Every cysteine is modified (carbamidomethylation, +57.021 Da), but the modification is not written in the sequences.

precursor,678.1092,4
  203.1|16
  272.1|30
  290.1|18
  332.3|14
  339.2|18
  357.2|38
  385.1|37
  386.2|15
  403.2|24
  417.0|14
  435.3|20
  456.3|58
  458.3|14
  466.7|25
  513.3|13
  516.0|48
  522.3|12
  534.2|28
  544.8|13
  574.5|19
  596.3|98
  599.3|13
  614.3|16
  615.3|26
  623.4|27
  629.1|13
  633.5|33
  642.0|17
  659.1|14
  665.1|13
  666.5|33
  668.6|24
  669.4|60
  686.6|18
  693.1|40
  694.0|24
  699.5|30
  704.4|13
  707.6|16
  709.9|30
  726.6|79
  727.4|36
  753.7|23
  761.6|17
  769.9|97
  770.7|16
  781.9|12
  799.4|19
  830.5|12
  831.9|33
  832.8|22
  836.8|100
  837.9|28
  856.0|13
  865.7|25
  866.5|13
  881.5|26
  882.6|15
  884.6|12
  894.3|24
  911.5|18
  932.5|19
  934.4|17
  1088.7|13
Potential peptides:
  SDSLMVAYLPADREHLYLISFLR [firm]
Precursor error: +3.0 ppm | Matched intensity: 41% | Backbone bonds with an ion: 11 of 22 | Source protein: Putative LytR family regulatory protein (H641_07707, U1F8C9) | Residues: 119-141 | Organism: Cutibacterium granulosum | Observed mass: 2708.408 Da
Annotated peaks:
- 203.1: b2
- 272.1: b3-18
- 290.1: b3
- 385.1: b4-18
- 403.2: b4
- 435.3: y3
- 456.3: y7^2+
- 522.3: y4
- 534.2: b5
- 615.3: b6-18 or y15^3+
- 623.4: b12-18^2+
- 633.5: b6
- 669.4: y16^3+
- 693.1: y17^3+
- 704.4: b7
- 769.9: y19^3+
- 781.9: y12^2+
- 836.8: y21^3+
- 865.7: y14^2+
- 911.5: y7
- 1088.7: y18^2+

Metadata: Material from Cutibacterium granulosum DSM 20700 was analysed. Digestion was done with trypsin. The spectra come from Orbitrap Fusion Lumos, and fragmentation was by CID. Fragment masses are of low resolution, good to about 0.5 m/z.